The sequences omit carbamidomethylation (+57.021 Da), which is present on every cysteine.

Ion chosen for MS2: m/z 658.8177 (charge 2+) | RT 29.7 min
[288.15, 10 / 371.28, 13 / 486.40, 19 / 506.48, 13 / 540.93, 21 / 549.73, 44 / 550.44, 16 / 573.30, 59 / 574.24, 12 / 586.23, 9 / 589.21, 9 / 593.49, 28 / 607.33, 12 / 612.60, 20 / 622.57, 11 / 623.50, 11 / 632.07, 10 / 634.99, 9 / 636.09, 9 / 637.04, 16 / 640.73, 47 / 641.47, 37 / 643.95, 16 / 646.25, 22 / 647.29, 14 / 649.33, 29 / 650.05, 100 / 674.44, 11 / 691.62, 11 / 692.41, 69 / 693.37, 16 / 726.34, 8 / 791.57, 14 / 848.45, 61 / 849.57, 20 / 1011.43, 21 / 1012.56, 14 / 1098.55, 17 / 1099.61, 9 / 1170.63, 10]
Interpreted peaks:
692.41 → y6+
791.57 → y7+ +V
848.45 → y8+ +G
1011.43 → y9+ +Y
506.48 → y9++
1098.55 → y10+ +S
549.73 → y10++
593.49 → y11++ +S
674.44 → y6-H2O+
288.15 → b3-H2O+
607.33 → b6-H2O+
650.05 → parent-H2O++
693.37 → y6+ 13C
849.57 → y8+ 13C
1012.56 → y9+ 13C
1099.61 → y10+ 13C
Sequence: MSSYGVLSDSHK[Label:13C(6)] - high, 99%
Mods: a heavy SILAC label on K12; Monoisotopic mass: 1315.6174 Da; Precursor mass error: +2.6 ppm; Protein match: Vacuolar morphogenesis protein 6 (VAM6, Q07468); Location: 973-984; Organism: Saccharomyces cerevisiae; Neutral mass: 1315.621 Da

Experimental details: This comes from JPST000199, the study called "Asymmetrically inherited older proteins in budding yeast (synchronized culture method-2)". The biological material was derived from Saccharomyces cerevisiae. The sample: run type: fraction series; material: daughter cells; time: one synchronized cell cycle from virgin G1 cells; fraction: 16. Proteins were digested with trypsin. Data were collected on LTQ Orbitrap. The fragment scans are low resolution (about ±0.5 m/z).